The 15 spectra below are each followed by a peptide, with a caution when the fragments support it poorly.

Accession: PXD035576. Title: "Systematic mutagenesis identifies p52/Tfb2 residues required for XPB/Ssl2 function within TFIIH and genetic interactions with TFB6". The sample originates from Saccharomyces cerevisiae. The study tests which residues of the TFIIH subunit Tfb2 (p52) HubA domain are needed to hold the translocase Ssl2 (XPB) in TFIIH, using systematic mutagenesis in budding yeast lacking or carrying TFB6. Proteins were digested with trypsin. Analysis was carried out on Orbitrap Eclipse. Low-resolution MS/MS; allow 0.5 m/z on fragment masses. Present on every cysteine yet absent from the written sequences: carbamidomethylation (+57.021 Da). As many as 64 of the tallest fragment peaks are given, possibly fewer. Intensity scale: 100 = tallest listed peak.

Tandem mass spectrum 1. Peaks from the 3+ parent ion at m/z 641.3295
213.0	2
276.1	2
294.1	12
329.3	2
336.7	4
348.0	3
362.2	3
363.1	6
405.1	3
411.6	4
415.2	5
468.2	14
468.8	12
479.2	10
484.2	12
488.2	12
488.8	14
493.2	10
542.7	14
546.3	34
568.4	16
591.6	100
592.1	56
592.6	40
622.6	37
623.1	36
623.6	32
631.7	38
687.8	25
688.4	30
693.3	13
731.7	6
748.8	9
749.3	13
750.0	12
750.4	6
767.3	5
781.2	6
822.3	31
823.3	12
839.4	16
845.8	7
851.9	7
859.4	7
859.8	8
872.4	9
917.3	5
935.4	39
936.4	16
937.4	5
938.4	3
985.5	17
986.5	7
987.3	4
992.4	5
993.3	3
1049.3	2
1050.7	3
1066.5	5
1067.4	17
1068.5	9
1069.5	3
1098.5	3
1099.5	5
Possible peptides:
- KTLDVGGNSILEM(ox)PSGTGK as its M+2 isotope [high, 99%]
Source protein: General transcription and DNA repair factor IIH helicase subunit XPD/RAD3 (RAD3, P06839)
Fragment matches: y9 = 935.4 | y6 = 546.3 | y8 = 822.3 | b13++ = 687.8 | b10 = 985.5 | y11++ = 568.4 | y9 13C = 936.4 | y9++ = 468.2 | y7 = 693.3 | y8 13C = 823.3 | b10-H2O++ = 484.2 | b10++ = 493.2 | b9 = 872.4 | y17++ = 845.8 | b17++ = 859.4 | b10 13C = 986.5 | y4 = 362.2 | b11 = 1098.5

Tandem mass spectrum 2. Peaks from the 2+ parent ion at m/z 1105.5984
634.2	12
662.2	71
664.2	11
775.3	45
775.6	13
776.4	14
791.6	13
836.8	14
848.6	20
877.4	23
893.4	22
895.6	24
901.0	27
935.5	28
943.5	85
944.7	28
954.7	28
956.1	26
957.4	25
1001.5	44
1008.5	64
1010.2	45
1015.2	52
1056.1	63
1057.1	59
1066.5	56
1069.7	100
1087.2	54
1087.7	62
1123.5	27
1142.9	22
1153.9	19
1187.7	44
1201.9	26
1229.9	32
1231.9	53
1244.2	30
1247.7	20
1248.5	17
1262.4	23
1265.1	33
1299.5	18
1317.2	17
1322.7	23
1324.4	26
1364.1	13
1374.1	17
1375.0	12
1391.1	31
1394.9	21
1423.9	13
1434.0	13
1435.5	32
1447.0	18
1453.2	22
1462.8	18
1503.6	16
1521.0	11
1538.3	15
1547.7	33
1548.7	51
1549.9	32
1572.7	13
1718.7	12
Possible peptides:
- VFLMFWAN(deam)QALLIPSPYAK [very low, 25%]
- VFLMFWANQ(deam)ALLIPSPYAK [very low, 5%]
Fragment matches, assuming the first: y6 = 662.2 | y18++ = 1056.1 | b13 = 1548.7 | y7 = 775.3 | y9 = 1001.5 | b12 = 1435.5 | b13 13C = 1549.9 | b7-H2O = 877.4 | b11 = 1322.7 | y14 = 1572.7

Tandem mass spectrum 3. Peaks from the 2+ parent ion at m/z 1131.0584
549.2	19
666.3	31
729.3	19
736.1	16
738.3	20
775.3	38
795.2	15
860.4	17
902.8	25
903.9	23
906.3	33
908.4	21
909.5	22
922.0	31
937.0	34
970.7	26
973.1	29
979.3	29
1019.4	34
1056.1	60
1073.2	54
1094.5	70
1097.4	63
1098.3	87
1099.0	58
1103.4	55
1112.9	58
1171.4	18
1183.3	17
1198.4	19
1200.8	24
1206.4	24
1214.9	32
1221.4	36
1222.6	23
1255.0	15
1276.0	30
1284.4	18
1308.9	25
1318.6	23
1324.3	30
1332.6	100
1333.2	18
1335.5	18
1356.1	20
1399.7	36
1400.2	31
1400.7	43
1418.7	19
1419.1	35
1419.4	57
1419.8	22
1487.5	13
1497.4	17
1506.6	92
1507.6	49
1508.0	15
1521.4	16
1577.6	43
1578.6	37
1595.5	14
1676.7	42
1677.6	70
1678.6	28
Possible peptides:
- Q(deam)PGSTIVAGDIMAIMTLDDPSK [low, 55%]
Fragment matches: y14 = 1506.6 | y14 13C = 1507.6 | y15 = 1577.6 | y16 = 1676.7 | y7 = 775.3 | y15 13C = 1578.6 | y11 = 1221.4 | y9 = 1019.4 | y8 = 906.3 | b7-H2O = 666.3 | y11 13C = 1222.6 | b8-NH3 = 738.3 | b12 = 1171.4 | b9-NH3 = 795.2

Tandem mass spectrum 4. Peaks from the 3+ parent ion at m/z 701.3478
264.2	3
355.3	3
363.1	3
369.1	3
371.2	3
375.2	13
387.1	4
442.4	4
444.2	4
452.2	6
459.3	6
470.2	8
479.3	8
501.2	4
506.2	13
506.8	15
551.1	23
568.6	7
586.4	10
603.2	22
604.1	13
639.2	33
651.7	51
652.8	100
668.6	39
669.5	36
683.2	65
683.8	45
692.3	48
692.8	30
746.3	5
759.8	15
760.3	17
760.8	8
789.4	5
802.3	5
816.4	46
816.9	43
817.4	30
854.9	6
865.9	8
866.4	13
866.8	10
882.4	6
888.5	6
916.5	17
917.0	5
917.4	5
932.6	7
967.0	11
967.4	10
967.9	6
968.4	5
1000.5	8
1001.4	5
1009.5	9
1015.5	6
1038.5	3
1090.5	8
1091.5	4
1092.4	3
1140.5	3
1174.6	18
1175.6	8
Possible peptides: no peptide assigned

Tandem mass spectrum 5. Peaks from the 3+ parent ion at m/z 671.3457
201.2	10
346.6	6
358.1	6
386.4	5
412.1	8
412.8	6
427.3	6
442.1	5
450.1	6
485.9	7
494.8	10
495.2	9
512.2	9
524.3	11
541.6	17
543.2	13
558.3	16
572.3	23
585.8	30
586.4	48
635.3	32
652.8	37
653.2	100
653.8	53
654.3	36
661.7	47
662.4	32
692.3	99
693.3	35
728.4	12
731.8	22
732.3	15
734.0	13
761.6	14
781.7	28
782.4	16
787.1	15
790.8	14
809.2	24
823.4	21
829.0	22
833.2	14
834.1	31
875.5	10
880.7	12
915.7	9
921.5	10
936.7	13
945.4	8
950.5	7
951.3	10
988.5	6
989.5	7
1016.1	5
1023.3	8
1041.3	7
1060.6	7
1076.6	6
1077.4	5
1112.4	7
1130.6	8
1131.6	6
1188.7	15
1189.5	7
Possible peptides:
- SLTQLGQFISLMPVM(ox)DSK as its M+1 isotope [fairly high, 85%]
Source protein: Putative ATP-dependent RNA helicase YLR419W (YLR419W, Q06698)
Fragment matches: y6 = 692.3 | y6 13C = 693.3 | b11-H2O++ = 585.8 | a6 = 572.3 | y7 = 823.4 | b11 = 1188.7 | b5 = 543.2 | y8 = 936.7 | b16-H2O++ = 880.7 | b7 = 728.4 | b9++ = 494.8 | b8 = 875.5 | b2 = 201.2 | y9++ = 512.2 | b4-H2O or y7++ = 412.1 | y9 = 1023.3 | b9-H2O++ = 485.9 | b9 = 988.5

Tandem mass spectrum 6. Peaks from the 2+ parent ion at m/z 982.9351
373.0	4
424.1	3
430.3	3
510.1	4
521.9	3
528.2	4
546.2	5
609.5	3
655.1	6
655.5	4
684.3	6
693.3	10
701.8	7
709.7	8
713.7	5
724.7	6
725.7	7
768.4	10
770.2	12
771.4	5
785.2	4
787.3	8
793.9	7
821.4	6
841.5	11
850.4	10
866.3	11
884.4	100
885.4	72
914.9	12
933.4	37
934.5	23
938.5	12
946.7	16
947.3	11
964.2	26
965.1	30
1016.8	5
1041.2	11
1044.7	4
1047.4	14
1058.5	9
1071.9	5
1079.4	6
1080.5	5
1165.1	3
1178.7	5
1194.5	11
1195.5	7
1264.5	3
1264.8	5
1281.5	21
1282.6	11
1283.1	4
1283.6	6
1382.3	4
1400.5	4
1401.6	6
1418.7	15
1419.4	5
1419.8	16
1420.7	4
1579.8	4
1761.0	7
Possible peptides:
- ASNSSVHSFSSQGNNNGGGR as its M+1 isotope [fairly high, 90%]
Source protein: Protein SSD1 (SSD1, P24276)
Fragment matches: y13 = 1281.5 | y19++ = 946.7 | y14 = 1418.7 | y11 = 1047.4 | b8 = 770.2 | y13 13C = 1282.6 | y12 = 1194.5 | y14++ = 709.7 | y16-H2O++ = 793.9 | y12 13C = 1195.5 | y14-NH3 = 1401.6 | b8 13C = 771.4 | b6 = 546.2 | a7 = 655.5 | b6-H2O = 528.2 | y13-NH3 = 1264.5

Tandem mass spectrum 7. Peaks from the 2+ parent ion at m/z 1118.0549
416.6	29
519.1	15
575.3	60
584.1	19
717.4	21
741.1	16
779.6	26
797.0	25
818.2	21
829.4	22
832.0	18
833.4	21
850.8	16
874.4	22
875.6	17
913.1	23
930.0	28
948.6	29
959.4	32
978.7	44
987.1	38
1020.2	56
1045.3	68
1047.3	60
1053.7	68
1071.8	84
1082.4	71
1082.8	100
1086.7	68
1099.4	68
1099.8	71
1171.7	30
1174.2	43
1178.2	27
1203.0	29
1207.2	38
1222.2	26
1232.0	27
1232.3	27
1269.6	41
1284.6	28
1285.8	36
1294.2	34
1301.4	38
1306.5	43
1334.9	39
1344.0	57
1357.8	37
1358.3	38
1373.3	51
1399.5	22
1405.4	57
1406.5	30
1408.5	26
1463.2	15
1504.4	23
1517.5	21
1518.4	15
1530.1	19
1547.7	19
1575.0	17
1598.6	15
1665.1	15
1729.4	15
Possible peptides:
- IINIEFVDDDWWLGELEK as its M+1 isotope [low, 50%]
Fragment matches: y5 = 575.3 | y11 = 1405.4 | b10 = 1174.2 | y11 13C = 1406.5 | y12 = 1504.4 | b7 = 829.4 | y7 = 874.4

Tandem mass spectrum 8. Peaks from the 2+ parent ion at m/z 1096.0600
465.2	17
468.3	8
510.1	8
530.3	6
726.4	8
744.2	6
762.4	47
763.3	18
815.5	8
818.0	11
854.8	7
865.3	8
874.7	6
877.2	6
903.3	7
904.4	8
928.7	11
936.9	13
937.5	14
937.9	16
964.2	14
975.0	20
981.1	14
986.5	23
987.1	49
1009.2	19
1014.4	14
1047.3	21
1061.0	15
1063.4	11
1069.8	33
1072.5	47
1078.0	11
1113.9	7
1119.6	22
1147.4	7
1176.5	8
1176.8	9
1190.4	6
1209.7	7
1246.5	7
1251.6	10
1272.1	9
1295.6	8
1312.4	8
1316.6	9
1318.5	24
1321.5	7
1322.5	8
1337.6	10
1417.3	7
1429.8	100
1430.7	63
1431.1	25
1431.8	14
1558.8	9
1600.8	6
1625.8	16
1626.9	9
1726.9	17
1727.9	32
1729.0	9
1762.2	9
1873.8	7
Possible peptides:
- TSYITPVPGGVGPMTVAMLVSN [very low, 35%]
Fragment matches: y15 = 1429.8 | y15 13C = 1430.7 | b7 = 762.4 | b11 = 1072.5 | y11 = 1119.6 | b7 13C = 763.3 | y18 = 1726.9 | b4 = 465.2 | y17 = 1625.8 | y17 13C = 1626.9 | b13-NH3 = 1209.7 | a17 = 1600.8

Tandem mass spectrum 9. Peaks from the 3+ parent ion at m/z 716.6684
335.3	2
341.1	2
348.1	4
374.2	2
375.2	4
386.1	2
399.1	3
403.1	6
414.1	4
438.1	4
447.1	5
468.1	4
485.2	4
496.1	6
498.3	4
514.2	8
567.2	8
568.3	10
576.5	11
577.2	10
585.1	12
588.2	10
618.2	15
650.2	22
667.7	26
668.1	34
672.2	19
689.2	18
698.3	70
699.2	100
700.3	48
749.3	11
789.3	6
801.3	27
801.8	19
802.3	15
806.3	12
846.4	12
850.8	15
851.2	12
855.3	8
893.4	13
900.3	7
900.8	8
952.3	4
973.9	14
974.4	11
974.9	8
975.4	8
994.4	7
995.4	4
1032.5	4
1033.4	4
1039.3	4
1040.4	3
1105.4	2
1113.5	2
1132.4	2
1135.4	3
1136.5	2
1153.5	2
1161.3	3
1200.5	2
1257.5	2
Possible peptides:
- NEQVNYQYLTSGVNNSMGK as its M+2 isotope [high, 98%]
Source protein: NET1-associated nuclear protein 1 (NAN1, Q02931)
Fragment matches: b12++ = 699.2 | y6 = 650.2 | b10-H2O++ = 618.2 | y9 = 893.4 | b5 = 585.1 | y8 = 806.3 | b9++ = 576.5 | y7 = 749.3 | b5-H2O = 567.2 | y10 = 994.4 | y8-NH3 = 789.3 | y9++ = 447.1 | b8 = 1039.3 | y10 13C = 995.4 | y17++ = 952.3 | y9-H2O++ = 438.1 | b8 13C = 1040.4

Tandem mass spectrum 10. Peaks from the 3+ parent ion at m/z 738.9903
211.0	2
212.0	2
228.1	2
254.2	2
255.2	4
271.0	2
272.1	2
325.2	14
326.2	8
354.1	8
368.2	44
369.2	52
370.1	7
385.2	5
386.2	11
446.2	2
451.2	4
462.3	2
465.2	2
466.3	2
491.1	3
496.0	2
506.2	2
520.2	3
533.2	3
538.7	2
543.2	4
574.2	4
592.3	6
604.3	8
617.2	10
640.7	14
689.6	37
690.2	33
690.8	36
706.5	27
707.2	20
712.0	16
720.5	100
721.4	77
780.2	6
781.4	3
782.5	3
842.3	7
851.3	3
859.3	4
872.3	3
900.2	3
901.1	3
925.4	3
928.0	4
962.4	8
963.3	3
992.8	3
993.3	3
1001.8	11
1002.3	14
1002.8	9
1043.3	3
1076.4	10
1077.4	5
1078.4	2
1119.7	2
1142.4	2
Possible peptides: not identified

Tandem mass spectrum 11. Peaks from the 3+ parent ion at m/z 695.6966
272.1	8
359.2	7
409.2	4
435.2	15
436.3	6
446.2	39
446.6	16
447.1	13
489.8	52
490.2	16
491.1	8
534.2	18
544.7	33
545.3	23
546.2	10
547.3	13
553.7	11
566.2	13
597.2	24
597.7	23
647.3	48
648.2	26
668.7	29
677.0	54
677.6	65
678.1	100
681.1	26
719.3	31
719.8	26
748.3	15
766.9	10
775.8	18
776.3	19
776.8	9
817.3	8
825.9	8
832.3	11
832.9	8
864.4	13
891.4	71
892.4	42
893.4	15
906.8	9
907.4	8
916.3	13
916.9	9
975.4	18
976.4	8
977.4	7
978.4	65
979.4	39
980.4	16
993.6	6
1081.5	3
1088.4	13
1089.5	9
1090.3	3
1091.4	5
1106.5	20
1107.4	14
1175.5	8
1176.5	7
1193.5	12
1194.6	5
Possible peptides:
- FSSVIITSGTISPLDMYPR as its M+1 isotope [high, 99%]
Source protein: General transcription and DNA repair factor IIH helicase subunit XPD/RAD3 (RAD3, P06839)
Fragment matches: y7 = 891.4 | y8 = 978.4 | y8++ = 489.8 | b6 = 647.3 | y8 13C = 979.4 | b11-H2O++ = 544.7 | y13++ = 719.3 | y12++ = 668.7 | y5 = 681.1 | b6 13C = 648.2 | b12++ = 597.7 | b11 = 1106.5 | b5 = 534.2 | y14++ = 775.8 | b7 = 748.3 | y3 = 435.2 | b11 13C = 1107.4 | y4 = 566.2 | b12 = 1193.5 | y15++ = 832.3 | b11++ = 553.7 | y14-H2O++ = 766.9 | b17++ = 906.8 | y10-NH3 or b12-H2O = 1175.5 | b8-H2O = 817.3 | y2 = 272.1 | b16++ = 825.9 | b10 = 993.6 | b12 13C = 1194.6 | y9 = 1091.4

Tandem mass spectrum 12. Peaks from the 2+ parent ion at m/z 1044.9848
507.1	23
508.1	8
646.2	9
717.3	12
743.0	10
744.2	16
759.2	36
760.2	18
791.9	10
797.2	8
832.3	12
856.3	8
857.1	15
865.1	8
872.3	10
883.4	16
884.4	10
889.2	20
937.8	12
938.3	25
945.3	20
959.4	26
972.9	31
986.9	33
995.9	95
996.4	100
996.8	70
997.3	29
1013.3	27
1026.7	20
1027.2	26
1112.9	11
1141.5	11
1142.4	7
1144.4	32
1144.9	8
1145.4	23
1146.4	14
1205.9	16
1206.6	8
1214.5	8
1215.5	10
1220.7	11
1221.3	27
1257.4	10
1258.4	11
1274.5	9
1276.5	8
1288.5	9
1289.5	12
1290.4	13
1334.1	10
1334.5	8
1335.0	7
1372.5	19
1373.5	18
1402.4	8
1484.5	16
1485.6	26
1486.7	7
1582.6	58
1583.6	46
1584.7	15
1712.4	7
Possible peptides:
- LTYEPIDLSSILS(ph)DGEEK [fairly high, 90%]
Source protein: Protein SCP160 (SCP160, P06105)
Fragment matches: p-H3PO4++ = 996.4 | y14 = 1582.6 | y14 13C = 1583.6 | y7-H3PO4 = 759.2 | y10 = 1144.4 | y13 = 1485.6 | y9-H3PO4 = 959.4 | b4 = 507.1 | b8 = 945.3 | y12 = 1372.5 | y12 13C = 1373.5 | y7-H3PO4 13C = 760.2 | y6 = 744.2 | y16++ = 937.8 | b7 = 832.3 | b6 = 717.3 | y11 = 1257.4 | y14-H3PO4++ = 743.0 | y8-H3PO4 = 872.3 | y14++ = 791.9 | y12-H3PO4 = 1274.5 | y6-H3PO4 = 646.2 | y15++ = 856.3 | b4 13C = 508.1 | b11-H2O = 1214.5 | y13 13C = 1486.7

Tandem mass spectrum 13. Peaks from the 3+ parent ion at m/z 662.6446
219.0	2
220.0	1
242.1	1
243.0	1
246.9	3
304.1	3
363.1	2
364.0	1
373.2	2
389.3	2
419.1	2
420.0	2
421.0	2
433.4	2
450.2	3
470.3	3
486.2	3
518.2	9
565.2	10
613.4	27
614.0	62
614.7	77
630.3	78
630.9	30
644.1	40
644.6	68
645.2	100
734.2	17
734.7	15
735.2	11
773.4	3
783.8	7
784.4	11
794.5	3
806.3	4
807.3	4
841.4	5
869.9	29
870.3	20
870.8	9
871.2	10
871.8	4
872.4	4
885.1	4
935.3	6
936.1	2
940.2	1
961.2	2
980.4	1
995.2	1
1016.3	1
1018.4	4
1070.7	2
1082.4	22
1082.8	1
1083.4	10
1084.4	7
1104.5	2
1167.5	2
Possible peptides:
- DMGDVGSTTSFKEEEKPK as its M+1 isotope [high, 99%]
Source protein: Uncharacterized protein YFR016C (YFR016C, P43597)
Fragment matches: y5 = 630.3 | b12++ = 614.0 | b7-H2O = 644.1 | y16++ = 869.9 | y13++ = 734.7 | y14++ = 784.4 | b5 = 518.2 | y17++ = 935.3 | y15++ = 841.4 | b3 = 304.1 | b2 = 246.9 | a2 = 219.0 | b4 = 419.1

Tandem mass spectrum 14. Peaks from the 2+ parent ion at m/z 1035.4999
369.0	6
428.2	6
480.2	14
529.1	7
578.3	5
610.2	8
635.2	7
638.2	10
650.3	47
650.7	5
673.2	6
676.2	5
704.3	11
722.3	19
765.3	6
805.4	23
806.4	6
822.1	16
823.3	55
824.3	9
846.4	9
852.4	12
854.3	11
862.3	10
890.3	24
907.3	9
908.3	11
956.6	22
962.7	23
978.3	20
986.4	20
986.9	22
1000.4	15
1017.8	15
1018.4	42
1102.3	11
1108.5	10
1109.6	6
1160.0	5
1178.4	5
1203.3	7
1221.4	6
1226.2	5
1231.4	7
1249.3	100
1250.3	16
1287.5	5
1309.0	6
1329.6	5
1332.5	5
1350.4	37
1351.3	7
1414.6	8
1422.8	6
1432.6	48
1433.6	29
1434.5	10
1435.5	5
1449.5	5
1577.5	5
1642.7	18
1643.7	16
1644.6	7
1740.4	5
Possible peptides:
- PGDSAPLPNLMGTALGNDSSR [fairly high, 85%]
Source protein: Transcription initiation factor IIE subunit alpha (TFA1, P36100)
Fragment matches: y14 = 1432.6 | y14 13C = 1433.6 | y20++ = 986.9 | y16 = 1642.7 | y16 13C = 1643.7 | y16++ = 822.1 | y10-H2O++ = 480.2 | y11 = 1108.5 | b7 = 638.2 | a7 = 610.2 | y14-H2O = 1414.6 | y6 = 635.2 | b5 = 428.2 | y11 13C = 1109.6 | y12 = 1221.4 | y5 = 578.3

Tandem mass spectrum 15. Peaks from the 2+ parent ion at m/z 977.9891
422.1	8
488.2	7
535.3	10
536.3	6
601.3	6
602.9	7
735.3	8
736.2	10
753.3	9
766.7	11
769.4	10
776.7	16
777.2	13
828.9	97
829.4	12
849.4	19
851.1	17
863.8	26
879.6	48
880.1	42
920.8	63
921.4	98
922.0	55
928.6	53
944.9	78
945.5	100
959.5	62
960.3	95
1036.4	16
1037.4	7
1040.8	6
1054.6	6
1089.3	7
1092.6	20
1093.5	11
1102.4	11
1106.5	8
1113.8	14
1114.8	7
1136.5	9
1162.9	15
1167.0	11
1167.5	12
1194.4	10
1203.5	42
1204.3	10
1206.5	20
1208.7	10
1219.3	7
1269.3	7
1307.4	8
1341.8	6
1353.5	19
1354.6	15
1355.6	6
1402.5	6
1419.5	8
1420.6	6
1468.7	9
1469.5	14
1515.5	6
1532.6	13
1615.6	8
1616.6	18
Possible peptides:
- IPQFDFNNENSLLFQK as its M+1 isotope [high, 98%]
Source protein: DNA repair protein RAD2 (RAD2, P07276)
Fragment matches: y15++ = 921.4 | y10 = 1206.5 | y9 = 1092.6 | y7 = 849.4 | y11 = 1353.5 | y11 13C = 1354.6 | b13 = 1532.6 | y9 13C = 1093.5 | y4 = 535.3 | y12 = 1468.7 | y6 = 735.3 | y3 = 422.1 | y13 = 1615.6 | b12 = 1419.5 | b10 = 1219.3 | b12 13C = 1420.6 | b13-NH3 = 1515.5 | b5 = 601.3 | b12-NH3 = 1402.5